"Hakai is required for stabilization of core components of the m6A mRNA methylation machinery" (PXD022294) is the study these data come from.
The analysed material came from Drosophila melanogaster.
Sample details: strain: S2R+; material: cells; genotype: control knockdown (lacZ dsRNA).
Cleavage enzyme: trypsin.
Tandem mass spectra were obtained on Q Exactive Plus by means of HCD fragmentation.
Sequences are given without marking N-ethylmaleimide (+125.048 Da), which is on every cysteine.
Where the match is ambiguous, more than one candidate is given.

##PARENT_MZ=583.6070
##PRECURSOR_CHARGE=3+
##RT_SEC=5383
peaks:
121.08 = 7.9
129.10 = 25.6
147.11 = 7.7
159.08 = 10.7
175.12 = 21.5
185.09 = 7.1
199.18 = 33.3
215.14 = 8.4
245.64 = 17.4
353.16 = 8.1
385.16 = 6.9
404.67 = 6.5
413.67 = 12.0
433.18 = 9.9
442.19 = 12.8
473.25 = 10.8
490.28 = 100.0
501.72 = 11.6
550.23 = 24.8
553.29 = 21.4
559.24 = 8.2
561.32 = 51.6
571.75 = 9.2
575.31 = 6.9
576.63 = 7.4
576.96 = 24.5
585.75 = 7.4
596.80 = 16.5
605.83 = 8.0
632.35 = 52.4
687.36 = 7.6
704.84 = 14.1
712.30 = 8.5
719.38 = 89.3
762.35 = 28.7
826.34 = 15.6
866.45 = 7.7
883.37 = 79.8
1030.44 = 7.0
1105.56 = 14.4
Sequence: SGAHTSGGGGGGFSAAPFAR
How sure: 99%
Mods: none
Intensity explained: 69%
Order not fixed by the main ion series: S1-H4, T5-G9, P17-A19
Peak labels:
* 159.08 = internal SA
* 175.12 = y1
* 245.64 = y4^2
* 353.16 = b4
* 385.16 = b10^2
* 404.67 = b11-H2O^2
* 413.67 = b11^2
* 433.18 = b12-H2O^2
* 442.19 = b12^2
* 473.25 = y4-NH3
* 490.28 = y4
* 550.23 = b14-H2O^2
* 559.24 = b14^2
* 561.32 = y5
* 585.75 = b15-H2O^2
* 632.35 = y6
* 712.30 = b9
* 719.38 = y7
* 826.34 = b11
* 866.45 = y8
* 883.37 = b12
* 1030.44 = b13